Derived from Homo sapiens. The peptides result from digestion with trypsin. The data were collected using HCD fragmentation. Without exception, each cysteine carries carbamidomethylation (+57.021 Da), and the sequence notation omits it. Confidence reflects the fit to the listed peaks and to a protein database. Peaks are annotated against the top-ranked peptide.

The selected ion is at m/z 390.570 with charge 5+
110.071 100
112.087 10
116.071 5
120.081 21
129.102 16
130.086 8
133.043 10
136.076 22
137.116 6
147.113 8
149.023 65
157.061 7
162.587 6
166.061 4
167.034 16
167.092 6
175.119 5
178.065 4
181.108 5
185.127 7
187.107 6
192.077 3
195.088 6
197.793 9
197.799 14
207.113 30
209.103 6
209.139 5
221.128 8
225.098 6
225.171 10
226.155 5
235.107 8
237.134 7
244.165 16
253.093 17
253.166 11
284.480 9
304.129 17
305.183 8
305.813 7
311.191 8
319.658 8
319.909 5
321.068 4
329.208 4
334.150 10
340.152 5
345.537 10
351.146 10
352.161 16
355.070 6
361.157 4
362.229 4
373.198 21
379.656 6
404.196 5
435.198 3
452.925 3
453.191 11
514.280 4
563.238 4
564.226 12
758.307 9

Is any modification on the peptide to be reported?
Yes (oxidation on M4).

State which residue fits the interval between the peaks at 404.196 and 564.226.
The gap equals 160.030 and corresponds to cysteine (C) with carbamidomethylation, which has a residue mass of 160.031.

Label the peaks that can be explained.
147.113 -> y1 +K, 244.165 -> y2 +P, 404.196 -> y3 +C, 564.226 -> y4 +C, 351.146 -> y5(2+) +H, 758.307 -> y6 +G, 379.656 -> y6(2+), 453.191 -> y7(2+) +F, 253.093 -> b2 +HD, 352.161 -> b3 +V, 129.102 -> y1-H2O, 130.086 -> y1-NH3, 226.155 -> y2-H2O, 563.238 -> y9-H2O(2+), 334.150 -> b3-H2O, 435.198 -> b4-CH4SO, 225.098 -> a2, 110.071 -> immonium H, 120.081 -> immonium F, 133.043 -> immonium C(cam)

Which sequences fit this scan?
HDVM[Oxidation]AHVHTFGHCCPK
Est. probability: 0.90

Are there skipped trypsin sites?
None present.

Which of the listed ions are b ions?
b2 and b3.

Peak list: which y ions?
y1, y2, y3, y4, y5, y6 and y7.